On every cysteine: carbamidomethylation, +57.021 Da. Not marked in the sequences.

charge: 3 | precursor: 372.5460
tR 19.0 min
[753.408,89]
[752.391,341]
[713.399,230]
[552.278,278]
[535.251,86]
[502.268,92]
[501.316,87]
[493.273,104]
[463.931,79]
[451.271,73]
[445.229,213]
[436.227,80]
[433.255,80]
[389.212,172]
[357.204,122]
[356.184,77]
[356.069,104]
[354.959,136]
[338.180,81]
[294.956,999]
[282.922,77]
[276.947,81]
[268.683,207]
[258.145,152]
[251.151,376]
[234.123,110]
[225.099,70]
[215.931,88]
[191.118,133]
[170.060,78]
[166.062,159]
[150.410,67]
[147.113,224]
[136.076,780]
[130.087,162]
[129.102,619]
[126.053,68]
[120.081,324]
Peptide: LLHSIYNQK 99%
Modified residues: none
Calculated monoisotopic mass: 1114.6135 Da
Error: +2.4 ppm
Bond coverage: 5 of 8
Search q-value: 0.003
Precursor neutral mass: 1114.616 Da
Stretches of unproven order: S4-I5, N7-Q8
Annotation: 147.113 y1, 389.212 y3, 552.278 y4, 752.391 y6, 445.229 y7²⁺, 129.102 y1-H2O, 130.087 y1-NH3, 258.145 y2-NH3, 535.251 y4-NH3, 436.227 y7-H2O²⁺, 433.255 b4-H2O, 338.180 int(LHS), 136.076 immonium Y

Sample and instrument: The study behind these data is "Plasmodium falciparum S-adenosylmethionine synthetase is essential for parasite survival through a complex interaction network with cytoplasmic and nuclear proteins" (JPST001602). Proteins were subjected to digestion with trypsin. Dissociation method: HCD.